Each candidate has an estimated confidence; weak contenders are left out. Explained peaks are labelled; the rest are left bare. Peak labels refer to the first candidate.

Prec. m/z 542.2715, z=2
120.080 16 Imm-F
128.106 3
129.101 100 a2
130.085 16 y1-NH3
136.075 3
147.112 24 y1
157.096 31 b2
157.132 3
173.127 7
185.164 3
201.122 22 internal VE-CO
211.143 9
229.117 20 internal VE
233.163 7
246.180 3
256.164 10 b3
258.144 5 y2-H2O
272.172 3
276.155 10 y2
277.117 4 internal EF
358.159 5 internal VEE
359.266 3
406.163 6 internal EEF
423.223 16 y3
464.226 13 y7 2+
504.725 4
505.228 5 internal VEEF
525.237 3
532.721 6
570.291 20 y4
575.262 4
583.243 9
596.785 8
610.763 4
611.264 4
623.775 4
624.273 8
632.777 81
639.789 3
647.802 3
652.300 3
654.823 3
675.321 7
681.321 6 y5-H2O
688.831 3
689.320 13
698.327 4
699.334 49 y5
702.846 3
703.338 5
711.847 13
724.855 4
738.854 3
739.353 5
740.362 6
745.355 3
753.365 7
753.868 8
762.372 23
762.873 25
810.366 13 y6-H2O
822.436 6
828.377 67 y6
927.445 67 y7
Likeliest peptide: GVVEEFFEK
Match probability: 0.99
Mods: none; Elemental formula: C51H74N10O16; Error: +0.0 ppm; Matched intensity: 61%; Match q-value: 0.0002

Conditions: Study of urolithin metabolism by gut Enterocloster species. Cultures of E. asparagiformis, E. citroniae and E. pacaense were treated with urolithin M6 or DMSO vehicle, and untargeted proteomics was used to find proteins induced by the urolithin, leading to a 10-hydroxy urolithin dehydroxylase operon (uxd). Anaerobic cultures treated 4 h with 50 µM urolithin M6 or DMSO; cells pelleted, PBS-washed, sonicated in Tris/NaCl lysis buffer with protease inhibitors; soluble proteins analysed by untargeted LC-MS/MS on an Orbitrap Fusion. The protease used was trypsin. Instrument used: Orbitrap Fusion.